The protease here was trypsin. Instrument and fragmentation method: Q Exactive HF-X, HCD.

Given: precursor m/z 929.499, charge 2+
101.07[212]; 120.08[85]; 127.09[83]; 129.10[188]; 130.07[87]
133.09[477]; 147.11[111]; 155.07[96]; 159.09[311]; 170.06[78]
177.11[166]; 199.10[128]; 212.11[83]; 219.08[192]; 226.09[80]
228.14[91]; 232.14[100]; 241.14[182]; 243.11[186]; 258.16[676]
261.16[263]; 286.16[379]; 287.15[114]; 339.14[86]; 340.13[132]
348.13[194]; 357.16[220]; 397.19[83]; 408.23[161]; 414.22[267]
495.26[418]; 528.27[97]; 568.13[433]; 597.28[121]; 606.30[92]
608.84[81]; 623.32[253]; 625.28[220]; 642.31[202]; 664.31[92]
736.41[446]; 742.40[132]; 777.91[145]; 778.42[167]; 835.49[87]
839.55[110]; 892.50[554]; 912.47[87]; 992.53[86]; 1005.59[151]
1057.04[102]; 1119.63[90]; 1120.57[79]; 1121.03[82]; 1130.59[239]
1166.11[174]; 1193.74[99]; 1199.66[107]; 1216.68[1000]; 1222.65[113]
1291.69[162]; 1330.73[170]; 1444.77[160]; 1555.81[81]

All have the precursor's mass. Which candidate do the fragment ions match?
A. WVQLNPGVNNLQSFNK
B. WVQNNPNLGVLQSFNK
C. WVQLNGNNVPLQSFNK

B: WVQNNPNLGVLQSFNK.

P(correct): 0.99
Marked peaks:
* 101.07 = immonium Q
* 120.08 = immonium F
* 129.10 = y1-H2O
* 147.11 = y1
* 159.09 = immonium W
* 212.11 = int NP
* 228.14 = int VQ
* 258.16 = a2
* 261.16 = y2
* 286.16 = b2
* 357.16 = int QNN
* 397.19 = b3-NH3
* 408.23 = y3
* 414.22 = b3
* 495.26 = y4
* 528.27 = b4
* 606.30 = y5-NH3
* 608.84 = y11(2+)
* 623.32 = y5
* 625.28 = b5-NH3
* 642.31 = b5
* 736.41 = y6
* 777.91 = y14-H2O(2+)
* 778.42 = y14-H2O(2+) M+1
* 835.49 = y7
* 892.50 = y8
* 1005.59 = y9
* 1119.63 = y10
* 1199.66 = y11-NH3
* 1216.68 = y11
* 1330.73 = y12
* 1444.77 = y13
* 1555.81 = y14-NH3